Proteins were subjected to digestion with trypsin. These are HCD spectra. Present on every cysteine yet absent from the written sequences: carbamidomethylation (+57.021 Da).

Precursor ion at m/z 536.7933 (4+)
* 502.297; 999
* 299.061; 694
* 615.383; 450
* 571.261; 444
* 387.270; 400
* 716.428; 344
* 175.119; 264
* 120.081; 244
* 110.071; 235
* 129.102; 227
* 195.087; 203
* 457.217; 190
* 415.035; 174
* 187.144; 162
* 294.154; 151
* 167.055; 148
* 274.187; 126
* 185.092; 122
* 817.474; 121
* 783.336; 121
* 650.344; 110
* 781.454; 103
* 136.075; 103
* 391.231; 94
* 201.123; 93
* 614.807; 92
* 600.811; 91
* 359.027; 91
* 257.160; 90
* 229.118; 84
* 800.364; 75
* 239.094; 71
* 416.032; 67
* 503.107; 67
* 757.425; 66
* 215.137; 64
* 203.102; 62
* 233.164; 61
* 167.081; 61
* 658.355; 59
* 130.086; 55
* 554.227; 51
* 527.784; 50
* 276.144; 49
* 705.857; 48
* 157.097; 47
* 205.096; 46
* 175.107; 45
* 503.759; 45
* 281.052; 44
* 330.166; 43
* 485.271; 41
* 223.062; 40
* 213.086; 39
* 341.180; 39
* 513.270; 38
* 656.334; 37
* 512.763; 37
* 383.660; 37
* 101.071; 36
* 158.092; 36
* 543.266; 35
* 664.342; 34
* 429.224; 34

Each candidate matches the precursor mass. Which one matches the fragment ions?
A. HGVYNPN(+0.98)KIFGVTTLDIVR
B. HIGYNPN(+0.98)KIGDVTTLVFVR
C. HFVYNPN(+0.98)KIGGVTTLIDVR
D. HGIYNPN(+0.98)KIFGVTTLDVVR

A

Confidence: 95%
Marked peaks:
m/z 110.07: imm. H
m/z 120.08: imm. F
m/z 129.10: internal GV-CO
m/z 136.08: imm. Y
m/z 157.10: internal GV
m/z 158.09: y_1-NH3
m/z 175.11: internal TT-CO
m/z 175.12: y_1
m/z 185.09: internal PN(+0.98)-CO
m/z 187.14: internal TL-CO
m/z 195.09: b_2
m/z 201.12: internal VT
m/z 203.10: internal TT
m/z 205.10: internal FG
m/z 213.09: internal PN(+0.98)
m/z 215.14: internal TL
m/z 229.12: internal LD
m/z 257.16: y_2-NH3
m/z 274.19: y_2
m/z 276.14: b_3-H2O
m/z 294.15: b_3
m/z 330.17: internal TLD
m/z 341.18: internal PN(+0.98)K
m/z 383.66: b_7-NH3^2
m/z 387.27: y_3
m/z 429.22: a_4
m/z 457.22: b_4
m/z 485.27: y_4-NH3
m/z 502.30: y_4
m/z 503.76: b_9-H2O^2
m/z 512.76: b_9^2
m/z 543.27: a_5
m/z 571.26: b_5
m/z 614.81: b_11^2
m/z 615.38: y_5
m/z 658.36: internal PN(+0.98)KIFG
m/z 664.34: b_12^2
m/z 705.86: b_13-H2O^2
m/z 716.43: y_6
m/z 783.34: b_7
m/z 817.47: y_7